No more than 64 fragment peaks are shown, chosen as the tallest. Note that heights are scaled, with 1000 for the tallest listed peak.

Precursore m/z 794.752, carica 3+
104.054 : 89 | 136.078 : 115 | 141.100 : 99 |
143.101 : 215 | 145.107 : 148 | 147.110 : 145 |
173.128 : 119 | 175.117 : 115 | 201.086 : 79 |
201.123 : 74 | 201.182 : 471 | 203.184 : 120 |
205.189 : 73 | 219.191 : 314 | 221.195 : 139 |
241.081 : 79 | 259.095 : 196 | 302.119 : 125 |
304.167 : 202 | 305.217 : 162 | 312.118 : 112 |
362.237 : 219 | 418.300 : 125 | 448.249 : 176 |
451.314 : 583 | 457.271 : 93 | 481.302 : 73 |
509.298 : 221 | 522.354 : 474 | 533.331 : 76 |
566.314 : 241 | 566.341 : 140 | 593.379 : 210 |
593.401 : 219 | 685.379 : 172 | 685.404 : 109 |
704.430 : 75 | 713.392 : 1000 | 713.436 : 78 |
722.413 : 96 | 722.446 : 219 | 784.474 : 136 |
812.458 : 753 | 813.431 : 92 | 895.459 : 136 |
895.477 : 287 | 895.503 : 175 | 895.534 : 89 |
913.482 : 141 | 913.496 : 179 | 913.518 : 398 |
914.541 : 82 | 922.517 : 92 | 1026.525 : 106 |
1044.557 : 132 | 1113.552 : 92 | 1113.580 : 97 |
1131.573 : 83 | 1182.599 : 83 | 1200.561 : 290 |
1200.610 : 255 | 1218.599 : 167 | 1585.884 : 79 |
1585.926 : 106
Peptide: (itraq8)-GFGFVTMSSIEEAEAAK(itraq8) (confidence 99%)
Modified residues: an iTRAQ 8-plex tag on the N-terminus and an iTRAQ 8-plex tag on K17
Monoisotopic mass: 2381.2398 Da
Cleavages seen: 14 of 16
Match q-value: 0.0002
Protein: RRM domain-containing protein (Ahy_A02g005501, A0A445E6X1)
Precursor neutral mass: 2381.234 Da
Order not shown by the fragments: I10-E11, E12-A13
Fragment assignments:
b4 713.392
b5 812.458
y1 451.314
y2 522.354
b6 913.518
b9-H2O 1200.610
b3 566.314
b2 509.298
y3 593.401
b1 362.237
y4 722.446
GFV internal 304.167
b6-H2O 895.503
b9 1218.599
b7 1044.557
VT-CO internal 173.128
b7-H2O 1026.525
b8-H2O 1113.580
y6 922.517
imm(M) 104.054
b8 1131.573
EA internal 201.086
y4-H2O 704.430
VT internal 201.123
a2 481.302

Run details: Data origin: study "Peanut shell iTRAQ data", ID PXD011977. organism=Arachis hypogaea. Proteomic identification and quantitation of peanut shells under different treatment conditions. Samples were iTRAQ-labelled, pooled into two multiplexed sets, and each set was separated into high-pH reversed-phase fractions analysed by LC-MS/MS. Recorded for this sample: run type: fraction series; material: shell; extract: high-pH reversed-phase peptide fraction; itraq channels: mixed treatment conditions. Digested with trypsin. Measurements were performed with TripleTOF 5600 as the instrument.